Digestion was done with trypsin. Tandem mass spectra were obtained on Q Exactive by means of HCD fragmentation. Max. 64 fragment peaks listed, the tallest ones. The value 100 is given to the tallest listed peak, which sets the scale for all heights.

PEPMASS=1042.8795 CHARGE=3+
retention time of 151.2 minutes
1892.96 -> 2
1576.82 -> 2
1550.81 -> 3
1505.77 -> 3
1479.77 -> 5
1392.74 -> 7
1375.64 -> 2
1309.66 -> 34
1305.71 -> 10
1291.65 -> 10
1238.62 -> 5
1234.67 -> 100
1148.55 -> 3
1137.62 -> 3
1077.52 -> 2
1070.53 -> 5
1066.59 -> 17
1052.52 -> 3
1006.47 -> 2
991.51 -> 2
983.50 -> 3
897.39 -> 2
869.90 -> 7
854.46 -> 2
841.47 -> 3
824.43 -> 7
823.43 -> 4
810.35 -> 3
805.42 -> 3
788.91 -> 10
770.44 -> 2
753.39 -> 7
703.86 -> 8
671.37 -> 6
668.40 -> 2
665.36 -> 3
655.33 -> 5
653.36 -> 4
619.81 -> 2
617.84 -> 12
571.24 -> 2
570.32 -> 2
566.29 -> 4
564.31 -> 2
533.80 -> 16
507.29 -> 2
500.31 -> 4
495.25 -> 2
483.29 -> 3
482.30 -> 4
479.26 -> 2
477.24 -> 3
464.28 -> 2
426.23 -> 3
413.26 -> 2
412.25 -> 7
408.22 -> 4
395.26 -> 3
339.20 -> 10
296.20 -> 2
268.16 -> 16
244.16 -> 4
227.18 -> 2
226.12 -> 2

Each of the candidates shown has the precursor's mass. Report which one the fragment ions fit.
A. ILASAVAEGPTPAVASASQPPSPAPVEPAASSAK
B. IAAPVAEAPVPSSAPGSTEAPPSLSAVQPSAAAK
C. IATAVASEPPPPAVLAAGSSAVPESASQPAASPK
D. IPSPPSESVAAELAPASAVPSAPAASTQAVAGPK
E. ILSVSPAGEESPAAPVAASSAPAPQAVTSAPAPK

E; ILSVSPAGEESPAAPVAASSAPAPQAVTSAPAPK.

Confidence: 99%
Marked peaks:
y2 244.16
internal-APV 268.16
b3-18 296.20
internal-AAPV 339.20
b4-18 395.26
y4 412.25
internal-PVAAS 426.23
b5-18 482.30
y5 483.29
b5 500.31
internal-PAAPVA 507.29
y11(2+) 533.80
internal-PAPQAV 564.31
y6 570.32
internal-PAGEES 571.24
y13(2+) 617.84
y14(2+) 653.36
b7 668.40
y7 671.37
y8 770.44
y9 841.47
b9 854.46
b10 983.50
b11-18 1052.52
y11 1066.59
b11 1070.53
y12 1137.62
y13 1234.67
b13 1238.62
b14-18 1291.65
y14 1305.71
b14 1309.66
y15 1392.74
y16 1479.77
b16 1505.77
y17 1550.81
b17 1576.82
b21 1892.96